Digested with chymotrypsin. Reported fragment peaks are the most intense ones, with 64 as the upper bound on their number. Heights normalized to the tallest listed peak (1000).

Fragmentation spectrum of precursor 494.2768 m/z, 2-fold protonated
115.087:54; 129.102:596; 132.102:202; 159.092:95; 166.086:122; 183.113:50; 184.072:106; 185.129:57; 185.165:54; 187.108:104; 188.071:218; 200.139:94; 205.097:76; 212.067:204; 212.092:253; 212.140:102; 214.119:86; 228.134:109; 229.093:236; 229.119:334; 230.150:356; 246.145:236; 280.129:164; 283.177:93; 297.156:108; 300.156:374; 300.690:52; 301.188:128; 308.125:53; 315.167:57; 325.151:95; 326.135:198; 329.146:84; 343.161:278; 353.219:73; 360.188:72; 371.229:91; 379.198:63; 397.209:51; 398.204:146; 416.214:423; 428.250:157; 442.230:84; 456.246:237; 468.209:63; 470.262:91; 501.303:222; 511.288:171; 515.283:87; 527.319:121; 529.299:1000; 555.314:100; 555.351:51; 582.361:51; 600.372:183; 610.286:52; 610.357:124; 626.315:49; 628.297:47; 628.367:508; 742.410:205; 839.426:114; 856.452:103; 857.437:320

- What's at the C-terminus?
  Residue: leucine or isoleucine (L/I).

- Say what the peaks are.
  y1 132.10
y2 246.15
y3 360.19
b2 230.15
b3 301.19
b4 416.21
b5 529.30
b6 628.37
b7 742.41
b8 856.45
y2-H2O 228.13
y2-NH3 229.12
y3-NH3 343.16
y4-NH3 442.23
y5-NH3 555.31
b2-H2O 212.14
b3-H2O 283.18
b4-H2O 398.20
b5-H2O 511.29
b6-H2O 610.36
b8-NH3 839.43
a5 501.30
a6 600.37
KA internal 200.14
VN internal 214.12
NN internal 229.09
ADL internal 300.16
KAD internal 315.17
KADL internal 428.25

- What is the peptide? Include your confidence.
  TKADLVNNL
Reliability: 99%
Alternative assignments: none in contention